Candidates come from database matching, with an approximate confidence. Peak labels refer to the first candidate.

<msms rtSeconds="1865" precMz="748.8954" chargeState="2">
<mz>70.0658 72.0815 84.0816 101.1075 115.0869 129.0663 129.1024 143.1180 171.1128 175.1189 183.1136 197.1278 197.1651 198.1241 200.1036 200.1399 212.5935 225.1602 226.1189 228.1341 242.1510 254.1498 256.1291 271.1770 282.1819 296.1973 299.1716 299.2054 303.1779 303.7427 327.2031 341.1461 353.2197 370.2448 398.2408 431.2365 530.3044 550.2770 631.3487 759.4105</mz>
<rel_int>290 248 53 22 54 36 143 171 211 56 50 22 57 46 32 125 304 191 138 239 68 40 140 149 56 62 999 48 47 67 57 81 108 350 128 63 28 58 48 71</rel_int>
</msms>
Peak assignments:
- y1+, 175.1189
- y2+, 303.1779
- y3+, 431.2365
- y4+, 530.3044
- y5+, 631.3487
- y7+, 759.4105
- y10++, 550.2770
- b2+, 171.1128
- b3+, 242.1510
- b4+, 299.1716
- b5+, 398.2408
- a2+, 143.1180
- a4+, 271.1770
- a5+, 370.2448
- internal AG, 129.0663
- internal VP, 197.1278
- internal PQ-CO, 198.1241
- internal VQ-CO, 200.1399
- internal PQ, 226.1189
- internal VQ, 228.1341
- internal GVP, 254.1498
- internal VAGV, 327.2031
- internal PQD, 341.1461
- imm. P, 70.0658
- imm. V, 72.0815
Top candidate: AVAGVPQDGATVQQR (99%)
Calculated monoisotopic mass: 1495.7743 Da
Error: +1.3 ppm
Cleavages seen: 10 of 14
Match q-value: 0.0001
Order not shown by the fragments: A1-V2, P6-D8, G9-A10

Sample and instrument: Derived from Fructobacillus tropaeoli. The sample: strain: CRL 2034; material: cell-free extract; medium: MRSf; time: 24 h growth; extract: size-exclusion chromatography selenium peak fraction, trypsin digest. Enzymatic digestion was performed using trypsin. Note that the data were acquired on Q Exactive HF with HCD fragmentation.